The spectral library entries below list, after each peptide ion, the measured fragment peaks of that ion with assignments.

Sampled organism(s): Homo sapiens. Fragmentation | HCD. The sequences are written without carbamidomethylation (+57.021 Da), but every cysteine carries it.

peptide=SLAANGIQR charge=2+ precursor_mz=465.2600
'110.071': 22
'115.086': 25 = int. AA-CO
'120.080': 53
'129.066': 38
'129.102': 27
'136.075': 79
'143.081': 26 = int. AA
'167.055': 46
'173.128': 859 = a2
'175.119': 127 = y1
'199.180': 20
'201.105': 19
'201.123': 389 = b2
'240.097': 59
'241.987': 25
'272.161': 110 = b3
'286.151': 23 = y2-NH3
'303.177': 62 = y2
'343.016': 50
'359.028': 74
'360.029': 144
'361.026': 505
'363.025': 49
'395.202': 165
'402.246': 20
'403.159': 21
'431.086': 175
'433.085': 20
'447.118': 20
'454.972': 50
'455.956': 70
'473.282': 170 = y4
'508.287': 78
'570.299': 47 = y5-NH3
'587.326': 341 = y5
'658.362': 398 = y6
'671.350': 128
'689.379': 26
'712.374': 49 = y7-NH3
'729.399': 999 = y7
Assignment confidence: high, 90%

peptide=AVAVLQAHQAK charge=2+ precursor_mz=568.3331
'110.072': 353 = Imm-H
'120.081': 593
'129.103': 605 = y1-H2O
'130.087': 202 = y1-NH3
'136.076': 660
'143.118': 999 = a2
'147.113': 374 = y1
'157.134': 303
'171.113': 902 = b2
'175.120': 436
'185.129': 297
'187.145': 247
'215.139': 183
'242.151': 999 = b3
'265.119': 183
'284.010': 675
'313.224': 215 = a4
'341.219': 284 = b4
'346.209': 168 = y3
'398.228': 163 = y7++
'454.973': 230
'455.964': 207
'465.961': 279
'478.973': 661
'483.276': 542
'496.990': 530
'507.976': 363
'509.993': 371
'554.304': 440 = y5
'578.295': 178
'665.340': 238 = y6-NH3
'682.368': 538 = y6
'707.316': 213
'795.448': 912 = y7
'894.523': 246 = y8
'920.446': 176
'949.489': 234
'950.459': 221
'965.560': 647 = y9
'1020.507': 198
Assignment confidence: very high, 99%

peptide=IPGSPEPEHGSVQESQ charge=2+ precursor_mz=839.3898
'101.071': 183 = Imm-Q
'102.055': 114 = Imm-E
'110.071': 321 = Imm-H
'129.102': 192
'130.050': 475 = y1-NH3
'147.076': 999 = y1
'155.081': 607 = int. PG
'183.149': 272 = a2
'216.098': 193 = y2-H2O
'217.081': 240 = y2-NH3
'224.102': 195 = int. PGS-H2O
'227.102': 283 = int. PE
'234.108': 569 = y2
'242.113': 835 = int. PGS
'258.108': 111 = int. QE
'268.165': 107 = b3
'327.130': 213
'327.202': 223 = a4
'345.139': 101 = y3-H2O
'355.196': 293 = b4
'468.208': 268 = int. PGSPE
'544.751': 109 = b11++
'546.251': 112
'589.270': 95
'601.775': 112
'607.280': 101 = int. PEHGSV
'658.307': 104 = b13++
'666.298': 185
'734.307': 90 = y14++
'735.321': 88
'831.362': 189
'833.376': 91
'864.383': 104
'871.380': 179 = y8
'1074.477': 228
'1097.463': 373 = y10
'1098.483': 189
'1202.542': 108
'1203.524': 114
'1323.557': 179 = y12
Assignment confidence: very high, 99%

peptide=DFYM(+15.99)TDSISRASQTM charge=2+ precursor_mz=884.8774
'115.641': 131
'136.075': 999 = Imm-Y
'147.112': 156
'150.058': 223 = y1
'160.390': 133
'160.445': 119
'173.584': 149
'230.080': 192
'235.107': 585 = a2
'251.105': 555 = y2
'263.102': 555 = b2
'385.316': 135
'426.161': 281 = b3
'633.335': 137
'641.749': 162
'754.881': 209
'780.357': 715 = y7
'893.427': 180 = y8
'980.476': 581 = y9
'1095.500': 517 = y10
'1196.534': 574 = y11
'1343.579': 217 = y12
Assignment confidence: very high, 99%

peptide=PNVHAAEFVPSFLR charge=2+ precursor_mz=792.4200
'110.072': 483 = Imm-H
'120.081': 501 = Imm-F
'129.103': 314
'136.076': 89
'147.113': 92
'167.082': 96
'175.119': 250 = y1
'209.104': 180 = int. HA
'212.104': 654 = b2
'217.134': 186
'221.129': 266
'243.110': 80
'245.129': 196
'261.157': 87
'303.214': 195
'311.173': 387 = b3
'327.165': 96
'343.236': 82
'379.173': 75
'420.237': 185 = a4
'448.232': 319 = b4
'519.268': 297 = b5
'590.310': 157 = b6
'619.357': 775 = y5
'637.336': 367 = y11++
'705.372': 83 = b13++
'718.427': 185 = y6
'749.388': 92
'806.409': 185
'865.499': 411 = y7
'964.525': 80
'965.484': 294 = b9
'966.501': 94
'994.532': 453 = y8
'1065.576': 920 = y9
'1067.570': 168
'1109.588': 75
'1136.612': 999 = y10
'1273.682': 459 = y11
'1274.664': 315
Assignment confidence: very high, 99%

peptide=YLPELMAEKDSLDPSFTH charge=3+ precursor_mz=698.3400
'102.055': 101 = Imm-E
'110.072': 297 = Imm-H
'120.081': 247 = Imm-F
'129.102': 196
'136.076': 999 = Imm-Y
'156.077': 366 = y1
'159.092': 43
'173.092': 71
'175.119': 85
'199.108': 195 = int. PE-CO
'223.108': 66
'227.103': 415 = int. PE
'244.093': 65
'249.160': 717 = a2
'257.125': 207 = y2
'277.154': 151 = b2
'340.188': 220 = int. LPE
'473.280': 42
'491.226': 73 = y4
'588.278': 605 = y5
'660.396': 71
'664.342': 372
'703.305': 101 = y6
'753.913': 78
'795.872': 113 = y14++
'801.910': 87
'845.966': 86
'881.494': 129
'908.923': 197 = y16++
'946.511': 41
'971.443': 81
'1016.579': 70
'1018.439': 41 = y9
'1052.570': 72
'1070.506': 96
'1095.512': 89
'1096.543': 40
'1229.578': 152
'1230.566': 107
'1346.609': 75 = y12
Assignment confidence: high, 90%